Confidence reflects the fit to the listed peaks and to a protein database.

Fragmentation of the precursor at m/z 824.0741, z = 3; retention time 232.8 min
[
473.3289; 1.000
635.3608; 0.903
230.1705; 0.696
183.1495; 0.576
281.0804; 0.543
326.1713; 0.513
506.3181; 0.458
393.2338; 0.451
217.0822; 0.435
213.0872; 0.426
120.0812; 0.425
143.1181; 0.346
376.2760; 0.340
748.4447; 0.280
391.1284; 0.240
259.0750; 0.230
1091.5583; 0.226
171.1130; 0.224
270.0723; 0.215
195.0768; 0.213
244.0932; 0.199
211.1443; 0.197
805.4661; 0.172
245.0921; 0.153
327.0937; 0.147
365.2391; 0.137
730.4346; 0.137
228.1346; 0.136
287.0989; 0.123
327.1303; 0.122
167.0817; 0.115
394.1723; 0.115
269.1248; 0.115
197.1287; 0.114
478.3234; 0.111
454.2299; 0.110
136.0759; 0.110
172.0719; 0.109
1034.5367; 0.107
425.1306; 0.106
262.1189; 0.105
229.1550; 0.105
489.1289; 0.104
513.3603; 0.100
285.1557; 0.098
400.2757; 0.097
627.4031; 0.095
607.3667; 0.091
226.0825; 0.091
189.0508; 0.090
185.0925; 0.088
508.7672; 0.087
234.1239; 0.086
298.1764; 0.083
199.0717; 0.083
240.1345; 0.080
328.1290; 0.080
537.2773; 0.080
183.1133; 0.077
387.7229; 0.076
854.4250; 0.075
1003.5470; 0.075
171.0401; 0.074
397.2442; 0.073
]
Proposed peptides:
#1 [TMT6plex]-YIELGNDGLGLNFTPIDQM[Oxidation]D (very likely, 90%)
Mods: a TMT 6/10/11-plex tag on the N-terminus and oxidation on M19; Chemical formula: C106[13C]4H169N24[15N]O37S; Precursor error: +2.8 ppm; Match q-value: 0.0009; Neutral mass: 2469.200 Da; Residues the ladder does not order: N6-D7, L9-Q18, M19-D20
Explained peaks:
[
473.3289; 1.000 = ?
635.3608; 0.903 = b3
230.1705; 0.696 = cleaved tag
183.1495; 0.576 = ?
281.0804; 0.543 = y2
326.1713; 0.513 = internal PID
506.3181; 0.458 = b2
393.2338; 0.451 = b1
217.0822; 0.435 = y2-CH4SO
213.0872; 0.426 = ?
120.0812; 0.425 = Imm-F
143.1181; 0.346 = ?
376.2760; 0.340 = ?
748.4447; 0.280 = b4
391.1284; 0.240 = y3-H2O
259.0750; 0.230 = ?
1091.5583; 0.226 = b8
171.1130; 0.224 = ?
270.0723; 0.215 = ?
195.0768; 0.213 = ?
244.0932; 0.199 = ?
211.1443; 0.197 = ?
805.4661; 0.172 = b5
245.0921; 0.153 = ?
327.0937; 0.147 = ?
365.2391; 0.137 = a1
730.4346; 0.137 = b4-H2O
228.1346; 0.136 = internal GLG
287.0989; 0.123 = internal GND
327.1303; 0.122 = ?
167.0817; 0.115 = ?
394.1723; 0.115 = ?
269.1248; 0.115 = ?
197.1287; 0.114 = ?
478.3234; 0.111 = a2
454.2299; 0.110 = internal PIDQ
136.0759; 0.110 = Imm-Y
172.0719; 0.109 = ?
1034.5367; 0.107 = b7
425.1306; 0.106 = ?
262.1189; 0.105 = ?
229.1550; 0.105 = ?
489.1289; 0.104 = ?
513.3603; 0.100 = ?
285.1557; 0.098 = internal LGN
400.2757; 0.097 = ?
627.4031; 0.095 = ?
607.3667; 0.091 = a3
226.0825; 0.091 = ?
189.0508; 0.090 = ?
185.0925; 0.088 = ?
508.7672; 0.087 = ?
234.1239; 0.086 = ?
298.1764; 0.083 = ?
199.0717; 0.083 = ?
240.1345; 0.080 = ?
328.1290; 0.080 = ?
537.2773; 0.080 = ?
183.1133; 0.077 = ?
387.7229; 0.076 = ?
854.4250; 0.075 = ?
1003.5470; 0.075 = ?
171.0401; 0.074 = ?
397.2442; 0.073 = ?
]

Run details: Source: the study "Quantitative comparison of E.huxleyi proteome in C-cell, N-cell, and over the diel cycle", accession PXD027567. Derived from Emiliania huxleyi. Digestion of the proteins employed trypsin. The measurements used Q Exactive HF as the mass spectrometer and HCD for fragmentation.